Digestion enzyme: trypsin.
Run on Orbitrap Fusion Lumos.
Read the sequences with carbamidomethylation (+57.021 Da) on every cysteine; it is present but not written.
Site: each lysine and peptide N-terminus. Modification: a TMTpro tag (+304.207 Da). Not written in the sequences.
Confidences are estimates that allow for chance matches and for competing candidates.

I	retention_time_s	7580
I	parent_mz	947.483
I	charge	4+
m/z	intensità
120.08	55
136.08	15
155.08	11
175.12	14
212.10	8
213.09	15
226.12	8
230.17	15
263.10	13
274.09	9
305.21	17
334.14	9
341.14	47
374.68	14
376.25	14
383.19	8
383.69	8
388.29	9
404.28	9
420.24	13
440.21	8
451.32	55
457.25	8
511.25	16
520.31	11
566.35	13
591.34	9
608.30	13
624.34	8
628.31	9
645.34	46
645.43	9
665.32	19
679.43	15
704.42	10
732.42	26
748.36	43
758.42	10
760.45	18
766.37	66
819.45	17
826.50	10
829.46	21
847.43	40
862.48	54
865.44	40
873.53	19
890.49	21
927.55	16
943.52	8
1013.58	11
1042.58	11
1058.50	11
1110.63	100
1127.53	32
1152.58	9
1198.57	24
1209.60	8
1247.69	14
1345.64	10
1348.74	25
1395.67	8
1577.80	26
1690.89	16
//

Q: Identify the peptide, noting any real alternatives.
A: DGMGTVFDAFPDQVAIQLNDTHPALAIPELMR
Posterior probability: 0.99

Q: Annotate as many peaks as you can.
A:
175.12 → y1
645.34 → y5
758.42 → y6
829.46 → y7
1013.58 → y9
1110.63 → y10
1247.69 → y11
1348.74 → y12
1577.80 → y14
1690.89 → y15
420.24 → b1
608.30 → b3
665.32 → b4
766.37 → b5
865.44 → b6
1127.53 → b8
1198.57 → b9
1345.64 → b10
628.31 → y5-NH3
748.36 → b5-H2O
847.43 → b6-H2O
213.09 → int(PD)
263.10 → int(FD)
334.14 → int(FDA)
341.14 → int(PDQ)
440.21 → int(PDQV)
511.25 → int(PDQVA)
624.34 → int(PDQVAI)
120.08 → F immonium
305.21 → whole tag

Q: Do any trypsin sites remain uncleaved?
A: None present.

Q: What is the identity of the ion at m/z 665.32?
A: That peak, m/z 665.32, is b4: the first 4 residues (DGMG), charge 1+.

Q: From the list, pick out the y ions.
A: y1, y5, y6, y7, y9, y10, y11, y12, y14 and y15.